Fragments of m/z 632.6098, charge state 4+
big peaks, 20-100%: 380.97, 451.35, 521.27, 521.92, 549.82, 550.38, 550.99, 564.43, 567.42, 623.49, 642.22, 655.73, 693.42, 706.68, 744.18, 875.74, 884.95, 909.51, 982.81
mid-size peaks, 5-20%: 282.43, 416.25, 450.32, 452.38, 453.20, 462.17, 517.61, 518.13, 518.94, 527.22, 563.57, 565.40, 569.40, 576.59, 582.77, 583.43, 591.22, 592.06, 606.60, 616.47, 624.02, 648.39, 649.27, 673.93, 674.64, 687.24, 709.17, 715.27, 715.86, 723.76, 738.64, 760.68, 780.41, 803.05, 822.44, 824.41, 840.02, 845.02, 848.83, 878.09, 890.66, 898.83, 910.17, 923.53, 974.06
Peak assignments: y1 at 451.35 | y2 at 564.43 | y4 at 760.68 | y4++ at 380.97 | y8++ at 549.82 | y9++ at 623.49 | y10++ at 673.93 | y11++ at 738.64 | y12++ at 803.05 | y14++ at 910.17 | b4 at 822.44 | b5 at 923.53 | b10++ at 744.18 | b12++ at 848.83 | b13++ at 884.95 | b15++ at 982.81 | b12-H2O++ at 840.02 | b13-H2O++ at 875.74 | y1 13C at 452.38 | y2 13C at 565.40
Potential peptides:
#1 (tmtpro)-MLC(cam)ITEETFGPLAPVIK(tmtpro) (confident, 99%)
Modified residues: a TMTpro tag on the N-terminus, carbamidomethylation on C3 and a TMTpro tag on K17 | Elemental formula: C103[13C]14H193N21[15N]4O31S2 | Calculated monoisotopic mass: 2526.4087 Da | Precursor mass error: +0.6 ppm | Matched intensity: 44% | Backbone bonds with an ion: 12 of 16 | From protein: Succinate-semialdehyde dehydrogenase, mitochondrial (Aldh5a1, Q8BWF0) | Position in protein: 420-436 | Neutral mass: 2526.410 Da

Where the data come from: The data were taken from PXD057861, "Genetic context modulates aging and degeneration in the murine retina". Organism: Mus musculus. Digestion protease: trypsin. Tandem mass spectra were obtained on Orbitrap Eclipse by means of CID fragmentation. The fragment scans are low resolution (about ±0.5 m/z).